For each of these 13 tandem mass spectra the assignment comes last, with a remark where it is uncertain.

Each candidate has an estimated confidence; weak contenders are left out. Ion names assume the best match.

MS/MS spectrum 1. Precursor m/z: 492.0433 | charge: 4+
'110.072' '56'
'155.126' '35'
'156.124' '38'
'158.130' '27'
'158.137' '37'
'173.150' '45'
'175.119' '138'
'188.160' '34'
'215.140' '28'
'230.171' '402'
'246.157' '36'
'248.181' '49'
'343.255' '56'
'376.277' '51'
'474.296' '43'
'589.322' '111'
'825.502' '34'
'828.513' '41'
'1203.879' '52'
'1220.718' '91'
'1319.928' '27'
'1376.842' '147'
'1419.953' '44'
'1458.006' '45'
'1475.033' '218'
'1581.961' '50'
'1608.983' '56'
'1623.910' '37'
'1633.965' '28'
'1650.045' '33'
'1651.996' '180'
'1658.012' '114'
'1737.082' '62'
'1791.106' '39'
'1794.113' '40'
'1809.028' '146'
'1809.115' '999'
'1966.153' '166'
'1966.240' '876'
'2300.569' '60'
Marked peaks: 175.119: y1 +R, 1376.842: y8, 343.255: b1 +[TMT6plex]-L, 474.296: b2 +M, 589.322: b3 +D, 230.171: whole tag
Candidate: [TMT6plex]-LMDTNTK[TMT6plex]GNK[TMT6plex]R
ID confidence: 75%

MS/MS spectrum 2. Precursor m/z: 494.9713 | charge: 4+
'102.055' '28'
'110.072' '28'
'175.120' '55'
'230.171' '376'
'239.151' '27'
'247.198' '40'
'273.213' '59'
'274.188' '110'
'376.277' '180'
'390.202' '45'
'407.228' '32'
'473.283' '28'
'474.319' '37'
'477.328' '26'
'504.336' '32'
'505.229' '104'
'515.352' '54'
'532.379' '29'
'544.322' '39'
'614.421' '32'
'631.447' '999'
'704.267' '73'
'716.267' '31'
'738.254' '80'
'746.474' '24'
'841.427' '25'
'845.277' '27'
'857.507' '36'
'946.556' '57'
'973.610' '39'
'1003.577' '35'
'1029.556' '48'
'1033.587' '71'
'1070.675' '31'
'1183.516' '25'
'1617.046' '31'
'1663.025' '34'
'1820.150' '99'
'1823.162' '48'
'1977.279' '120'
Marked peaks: -
Candidate: no confident match

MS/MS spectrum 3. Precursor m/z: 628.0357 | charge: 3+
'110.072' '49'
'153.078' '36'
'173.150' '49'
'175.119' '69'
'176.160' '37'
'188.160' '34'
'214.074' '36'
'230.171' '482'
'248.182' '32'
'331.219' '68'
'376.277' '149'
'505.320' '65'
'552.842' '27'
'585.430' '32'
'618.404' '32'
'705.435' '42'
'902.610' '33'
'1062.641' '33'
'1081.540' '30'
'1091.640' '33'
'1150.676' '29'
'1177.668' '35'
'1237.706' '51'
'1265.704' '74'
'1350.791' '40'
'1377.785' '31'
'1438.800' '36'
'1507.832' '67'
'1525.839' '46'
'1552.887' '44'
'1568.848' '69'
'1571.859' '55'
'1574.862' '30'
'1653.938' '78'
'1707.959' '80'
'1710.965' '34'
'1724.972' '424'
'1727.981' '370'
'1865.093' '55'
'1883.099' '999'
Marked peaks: -
Candidate: unidentified

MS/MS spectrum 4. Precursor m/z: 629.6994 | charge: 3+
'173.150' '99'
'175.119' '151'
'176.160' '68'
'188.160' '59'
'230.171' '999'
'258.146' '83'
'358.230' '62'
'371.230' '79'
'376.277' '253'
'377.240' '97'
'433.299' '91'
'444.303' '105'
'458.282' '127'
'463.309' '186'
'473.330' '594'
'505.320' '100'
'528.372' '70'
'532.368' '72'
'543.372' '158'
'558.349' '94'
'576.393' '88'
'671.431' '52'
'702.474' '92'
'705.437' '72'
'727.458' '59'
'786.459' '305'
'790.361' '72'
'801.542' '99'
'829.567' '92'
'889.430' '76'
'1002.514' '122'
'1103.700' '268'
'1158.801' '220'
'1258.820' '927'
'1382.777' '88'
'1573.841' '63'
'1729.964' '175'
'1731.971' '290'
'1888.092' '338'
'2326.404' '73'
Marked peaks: 376.277: y1 +K[TMT6plex], 505.320: y2 +E, 377.240: b1 +[TMT6plex]-F, 1382.777: b7, 230.171: whole tag
Candidate: [TMT6plex]-FIQK[TMT6plex]EYDEK[TMT6plex]
ID confidence: 45%

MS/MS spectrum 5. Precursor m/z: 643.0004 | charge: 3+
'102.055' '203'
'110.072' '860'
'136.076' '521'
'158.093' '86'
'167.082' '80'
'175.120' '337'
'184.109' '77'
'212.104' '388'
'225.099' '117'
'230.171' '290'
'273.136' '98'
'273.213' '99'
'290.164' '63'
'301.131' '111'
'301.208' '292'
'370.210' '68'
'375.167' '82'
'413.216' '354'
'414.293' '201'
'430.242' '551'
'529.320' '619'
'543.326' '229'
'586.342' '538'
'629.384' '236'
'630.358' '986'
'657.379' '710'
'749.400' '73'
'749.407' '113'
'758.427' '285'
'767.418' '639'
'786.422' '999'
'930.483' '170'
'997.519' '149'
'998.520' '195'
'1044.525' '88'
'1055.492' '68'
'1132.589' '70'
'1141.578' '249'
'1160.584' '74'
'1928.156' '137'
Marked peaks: -
Candidate: unidentified

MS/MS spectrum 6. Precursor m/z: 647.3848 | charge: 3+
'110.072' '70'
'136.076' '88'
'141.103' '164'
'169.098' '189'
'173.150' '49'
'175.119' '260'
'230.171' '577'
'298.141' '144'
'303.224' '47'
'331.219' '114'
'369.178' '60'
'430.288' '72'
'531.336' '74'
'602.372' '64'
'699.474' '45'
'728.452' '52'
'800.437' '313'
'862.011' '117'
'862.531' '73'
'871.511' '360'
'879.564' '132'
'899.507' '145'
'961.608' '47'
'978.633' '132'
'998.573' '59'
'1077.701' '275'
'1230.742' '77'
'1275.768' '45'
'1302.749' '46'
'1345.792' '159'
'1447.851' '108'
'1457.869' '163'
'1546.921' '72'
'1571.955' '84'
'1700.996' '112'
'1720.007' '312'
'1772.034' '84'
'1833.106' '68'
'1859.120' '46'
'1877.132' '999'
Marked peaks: -
Candidate: no peptide assigned

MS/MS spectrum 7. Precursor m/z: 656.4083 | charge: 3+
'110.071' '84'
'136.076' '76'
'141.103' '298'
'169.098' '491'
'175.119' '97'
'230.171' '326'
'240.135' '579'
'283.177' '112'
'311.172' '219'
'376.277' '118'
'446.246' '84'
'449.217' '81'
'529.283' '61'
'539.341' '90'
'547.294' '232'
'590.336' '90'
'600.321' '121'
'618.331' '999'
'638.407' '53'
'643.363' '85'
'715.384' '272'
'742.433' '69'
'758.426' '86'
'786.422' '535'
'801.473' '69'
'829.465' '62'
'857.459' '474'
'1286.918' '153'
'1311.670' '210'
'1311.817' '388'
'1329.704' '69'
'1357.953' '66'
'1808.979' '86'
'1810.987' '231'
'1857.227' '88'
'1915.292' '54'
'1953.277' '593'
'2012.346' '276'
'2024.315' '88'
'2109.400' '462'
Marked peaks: -
Candidate: none found

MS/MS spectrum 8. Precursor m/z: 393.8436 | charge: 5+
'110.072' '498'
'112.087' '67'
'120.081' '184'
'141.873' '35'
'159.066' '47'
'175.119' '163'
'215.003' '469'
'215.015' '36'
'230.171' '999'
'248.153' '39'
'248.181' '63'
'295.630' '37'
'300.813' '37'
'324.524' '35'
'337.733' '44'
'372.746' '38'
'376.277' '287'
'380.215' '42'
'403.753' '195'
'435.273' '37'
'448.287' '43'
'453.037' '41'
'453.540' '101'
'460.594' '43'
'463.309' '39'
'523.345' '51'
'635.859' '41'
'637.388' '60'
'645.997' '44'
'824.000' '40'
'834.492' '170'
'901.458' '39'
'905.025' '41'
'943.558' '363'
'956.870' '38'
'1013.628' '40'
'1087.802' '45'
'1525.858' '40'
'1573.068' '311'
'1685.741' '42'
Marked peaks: 376.277: y1 +K[TMT6plex], 523.345: y2 +F, 637.388: y3 +N, 337.733: b2 2+ +[TMT6plex]-SK[TMT6plex], 834.492: b3 +C[Carbamidomethyl], 324.524: b4 3+ +H, 110.072: imm H, 120.081: imm F, 230.171: whole tag
Candidate: [TMT6plex]-SK[TMT6plex]C[Carbamidomethyl]HK[TMT6plex]NFK[TMT6plex]
ID confidence: 95%

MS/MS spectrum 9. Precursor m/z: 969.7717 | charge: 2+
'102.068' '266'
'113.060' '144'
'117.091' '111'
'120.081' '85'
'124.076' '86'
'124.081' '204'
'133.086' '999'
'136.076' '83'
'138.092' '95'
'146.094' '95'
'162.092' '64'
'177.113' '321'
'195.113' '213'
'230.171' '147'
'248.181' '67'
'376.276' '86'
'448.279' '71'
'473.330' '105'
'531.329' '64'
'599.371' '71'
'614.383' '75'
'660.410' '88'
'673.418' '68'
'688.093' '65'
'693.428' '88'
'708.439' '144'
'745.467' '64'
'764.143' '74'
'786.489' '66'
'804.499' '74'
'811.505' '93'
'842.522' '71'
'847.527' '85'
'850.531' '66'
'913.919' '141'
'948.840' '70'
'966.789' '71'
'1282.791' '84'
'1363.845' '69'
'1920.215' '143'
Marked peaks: -
Candidate: unidentified

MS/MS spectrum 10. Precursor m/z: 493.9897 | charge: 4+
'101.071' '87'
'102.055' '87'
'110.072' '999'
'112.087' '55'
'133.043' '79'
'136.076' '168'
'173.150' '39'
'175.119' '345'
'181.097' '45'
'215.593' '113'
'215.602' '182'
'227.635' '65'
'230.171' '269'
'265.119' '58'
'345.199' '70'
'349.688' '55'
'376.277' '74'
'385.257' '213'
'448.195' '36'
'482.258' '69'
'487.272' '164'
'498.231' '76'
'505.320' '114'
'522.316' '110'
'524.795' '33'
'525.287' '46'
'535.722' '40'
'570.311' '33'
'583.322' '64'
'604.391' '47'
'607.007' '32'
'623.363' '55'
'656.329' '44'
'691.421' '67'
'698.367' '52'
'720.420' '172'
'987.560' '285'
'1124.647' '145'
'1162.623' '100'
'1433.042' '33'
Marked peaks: 376.277: y1 +K[TMT6plex], 505.320: y2 +E, 604.391: y3 +V, 691.421: y4 +S, 345.199: b1 +[TMT6plex]-D, 482.258: b2 +H, 535.722: b7-H2O 2+, 101.071: imm Q, 102.055: imm E, 110.072: imm H, 133.043: imm C(cam), 230.171: whole tag
Candidate: [TMT6plex]-DHC[Carbamidomethyl]C[Carbamidomethyl]QGTGHSVEK[TMT6plex]
ID confidence: 95%

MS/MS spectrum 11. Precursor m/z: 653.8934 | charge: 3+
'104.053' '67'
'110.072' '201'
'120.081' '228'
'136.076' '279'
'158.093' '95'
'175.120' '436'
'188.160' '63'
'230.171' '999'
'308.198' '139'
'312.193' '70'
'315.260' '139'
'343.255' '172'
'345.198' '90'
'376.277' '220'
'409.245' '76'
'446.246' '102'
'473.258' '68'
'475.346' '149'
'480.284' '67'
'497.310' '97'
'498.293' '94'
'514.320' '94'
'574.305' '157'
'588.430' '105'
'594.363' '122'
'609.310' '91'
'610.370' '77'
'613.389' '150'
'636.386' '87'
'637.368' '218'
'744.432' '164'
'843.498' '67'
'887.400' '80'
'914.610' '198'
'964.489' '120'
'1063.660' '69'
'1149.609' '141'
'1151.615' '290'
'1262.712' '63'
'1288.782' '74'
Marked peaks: -
Candidate: no peptide assigned

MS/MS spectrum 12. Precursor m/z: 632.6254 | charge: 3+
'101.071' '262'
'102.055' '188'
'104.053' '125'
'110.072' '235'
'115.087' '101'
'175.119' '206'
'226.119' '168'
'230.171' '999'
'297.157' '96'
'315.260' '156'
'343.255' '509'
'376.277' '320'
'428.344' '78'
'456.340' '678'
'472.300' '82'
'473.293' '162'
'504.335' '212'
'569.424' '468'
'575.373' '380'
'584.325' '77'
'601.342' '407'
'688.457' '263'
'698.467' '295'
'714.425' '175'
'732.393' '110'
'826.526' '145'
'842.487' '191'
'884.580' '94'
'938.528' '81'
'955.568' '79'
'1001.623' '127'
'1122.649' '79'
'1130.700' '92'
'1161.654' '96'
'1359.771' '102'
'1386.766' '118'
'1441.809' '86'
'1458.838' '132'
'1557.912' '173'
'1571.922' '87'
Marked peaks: -
Candidate: unassigned

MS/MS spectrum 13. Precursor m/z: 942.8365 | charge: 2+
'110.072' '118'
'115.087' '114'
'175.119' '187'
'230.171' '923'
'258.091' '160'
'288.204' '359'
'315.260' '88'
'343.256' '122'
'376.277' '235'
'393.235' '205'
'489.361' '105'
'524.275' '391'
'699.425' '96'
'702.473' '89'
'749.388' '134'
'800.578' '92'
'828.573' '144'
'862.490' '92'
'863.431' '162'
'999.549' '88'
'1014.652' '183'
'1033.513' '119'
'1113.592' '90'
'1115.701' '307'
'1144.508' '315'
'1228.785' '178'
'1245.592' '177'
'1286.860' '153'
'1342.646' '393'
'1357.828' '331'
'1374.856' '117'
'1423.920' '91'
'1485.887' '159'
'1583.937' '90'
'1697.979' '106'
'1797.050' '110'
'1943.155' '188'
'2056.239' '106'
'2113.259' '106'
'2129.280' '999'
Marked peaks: -
Candidate: unknown

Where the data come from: The biological material was derived from Homo sapiens. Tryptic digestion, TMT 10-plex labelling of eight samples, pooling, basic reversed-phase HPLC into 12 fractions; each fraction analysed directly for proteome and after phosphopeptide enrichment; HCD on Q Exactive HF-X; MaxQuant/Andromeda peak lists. Peptides were generated by digestion with trypsin. Data were collected on Q Exactive HF-X. Fragment m/z values are singly charged equivalents where a charge could be assigned, and as recorded otherwise.